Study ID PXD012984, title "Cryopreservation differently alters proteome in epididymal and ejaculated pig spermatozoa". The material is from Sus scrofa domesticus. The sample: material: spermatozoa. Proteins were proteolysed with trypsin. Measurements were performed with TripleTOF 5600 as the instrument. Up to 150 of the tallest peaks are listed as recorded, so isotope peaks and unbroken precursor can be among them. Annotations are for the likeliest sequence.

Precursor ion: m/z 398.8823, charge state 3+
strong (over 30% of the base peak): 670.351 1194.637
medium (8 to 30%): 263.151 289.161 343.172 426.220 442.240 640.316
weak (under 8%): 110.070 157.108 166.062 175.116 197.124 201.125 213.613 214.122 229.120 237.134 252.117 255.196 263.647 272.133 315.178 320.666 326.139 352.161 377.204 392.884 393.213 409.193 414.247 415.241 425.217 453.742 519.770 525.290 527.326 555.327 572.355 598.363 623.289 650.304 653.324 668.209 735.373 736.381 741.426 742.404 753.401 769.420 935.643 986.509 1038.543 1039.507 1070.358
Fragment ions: 110.070 is Imm-H, 157.108 is y1-18, 175.116 is y1, 201.125 is EV-28 internal, 213.613 is y3^2+, 229.120 is EV internal, 237.134 is VH internal, 263.151 is y4^2+, 272.133 is y2-17, 289.161 is y2, 315.178 is a3, 343.172 is b3, 352.161 is DVH internal, 377.204 is y6^2+, 409.193 is y3-17, 414.247 is a4, 425.217 is b4-17, 426.220 is y3, 442.240 is b4, 453.742 is b8^2+, 519.770 is y9^2+, 525.290 is y4, 527.326 is a5, 555.327 is b5, 623.289 is y5-17, 640.316 is y5, 653.324 is b6-17, 670.351 is b6, 741.426 is a7, 753.401 is y6, 769.420 is b7, 1194.637 is precursor
Proposed peptides:
#1 RGEVIDVHNR (prob. 0.99)
Precursor mass error: -1.2 ppm
Explained intensity: 93%
Stretches of unproven order: G2-E3